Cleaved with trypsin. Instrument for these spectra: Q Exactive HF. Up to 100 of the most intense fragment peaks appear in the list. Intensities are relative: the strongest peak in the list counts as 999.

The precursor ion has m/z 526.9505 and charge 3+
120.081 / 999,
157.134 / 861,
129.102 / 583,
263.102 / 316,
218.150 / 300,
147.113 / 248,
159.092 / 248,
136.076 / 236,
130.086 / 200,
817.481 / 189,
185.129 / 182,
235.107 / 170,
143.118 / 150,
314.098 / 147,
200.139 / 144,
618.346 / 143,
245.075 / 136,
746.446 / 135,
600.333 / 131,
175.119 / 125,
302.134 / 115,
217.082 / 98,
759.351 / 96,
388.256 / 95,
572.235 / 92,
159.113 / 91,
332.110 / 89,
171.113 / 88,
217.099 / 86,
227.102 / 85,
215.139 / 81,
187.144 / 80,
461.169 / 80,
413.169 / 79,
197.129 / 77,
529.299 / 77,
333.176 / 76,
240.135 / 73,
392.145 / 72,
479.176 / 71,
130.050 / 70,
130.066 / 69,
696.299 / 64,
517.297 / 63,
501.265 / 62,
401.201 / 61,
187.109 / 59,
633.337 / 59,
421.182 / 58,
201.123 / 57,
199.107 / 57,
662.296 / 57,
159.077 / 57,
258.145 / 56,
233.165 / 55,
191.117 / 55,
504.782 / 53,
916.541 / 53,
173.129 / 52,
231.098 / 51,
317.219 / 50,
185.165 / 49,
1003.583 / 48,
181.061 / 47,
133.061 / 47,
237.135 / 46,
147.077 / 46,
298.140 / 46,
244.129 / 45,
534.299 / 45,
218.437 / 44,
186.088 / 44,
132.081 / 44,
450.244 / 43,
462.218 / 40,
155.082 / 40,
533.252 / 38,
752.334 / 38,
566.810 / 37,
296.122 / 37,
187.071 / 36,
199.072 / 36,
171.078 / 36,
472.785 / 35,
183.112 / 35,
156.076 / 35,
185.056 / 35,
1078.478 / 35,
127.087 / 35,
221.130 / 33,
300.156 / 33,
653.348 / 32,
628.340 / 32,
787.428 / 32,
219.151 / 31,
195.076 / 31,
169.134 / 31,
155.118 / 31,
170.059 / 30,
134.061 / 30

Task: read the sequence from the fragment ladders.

A neutral mass of 1577.830 Da follows from the precursor at m/z 526.9505 with charge 3+.

In the y series, reading runs from the C-terminus and begins at water plus a proton (19.018):
y1 147.113: +128.095 = K
y2 218.150: +71.037 = A
y3 317.219: +99.069 = V
y4 388.256: +71.037 = A
y5 517.297: +129.041 = E
y6 618.346: +101.049 = T
y7 746.446: +128.100 = K
y8 817.481: +71.035 = A
y9 916.541: +99.060 = V
y10 1003.583: +87.042 = S
Intact peptide (MH+) less the final y ion: 575.25 = a gap (residues unknown)

That gives (575.25 Da)SVAKTEAVAK; these steps do not settle the rest.

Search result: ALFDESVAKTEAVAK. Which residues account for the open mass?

575.25 = ALFDE (calculated 575.259)
Its calculated mass is 1577.830 Da, and the precursor gives 1577.830.

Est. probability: 0.99
Ion assignments: {"imm(F)": 120.081, "y(1)-H2O": 129.102, "y(1)-NH3": 130.086, "y(1)": 147.113, "a(2)": 157.134, "y(3)^2+": 159.113, "b(2)": 185.129, "y(2)-H2O": 200.139, "y(2)-NH3": 201.123, "y(2)": 218.150, "y(2) isotope": 219.151, "internal SVA-H2O": 240.135, "internal SVA": 258.145, "internal EAV": 300.156, "internal TEA": 302.134, "internal DES-H2O": 314.098, "y(3)": 317.219, "internal DES": 332.110, "y(4)": 388.256, "internal FDE": 392.145, "internal TEAV": 401.201, "internal FDES": 479.176, "y(5)": 517.297, "y(11)^2+": 566.810, "y(6)-H2O": 600.333, "y(6)": 618.346, "y(7)": 746.446, "y(8)": 817.481, "y(9)": 916.541, "y(10)": 1003.583}